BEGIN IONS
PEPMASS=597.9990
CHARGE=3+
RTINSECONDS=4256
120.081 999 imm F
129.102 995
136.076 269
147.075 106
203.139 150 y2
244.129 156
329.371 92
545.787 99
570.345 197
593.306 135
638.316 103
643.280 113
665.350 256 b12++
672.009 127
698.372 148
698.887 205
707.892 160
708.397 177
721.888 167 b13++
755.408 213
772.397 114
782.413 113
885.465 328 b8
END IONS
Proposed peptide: KEQVSEAIKTSQIFLA [90%]
PTMs: none; Formula: C80H134N20O26; Theoretical neutral mass: 1790.9778 Da; Precursor mass error: -1.5 ppm; Explained intensity: 35%; Backbone bonds with an ion: 4 of 15; From protein: Microtubule-actin cross-linking factor 1, isoforms 1/2/3/4/5 (MACF1, Q9UPN3); Protein's organism: Homo sapiens; Observed mass: 1790.975 Da

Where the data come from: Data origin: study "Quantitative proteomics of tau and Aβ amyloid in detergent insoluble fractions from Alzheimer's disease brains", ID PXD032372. Species: Homo sapiens. Protein digestion was performed with Lys-N. Fragmentation: HCD; instrument: Orbitrap Eclipse.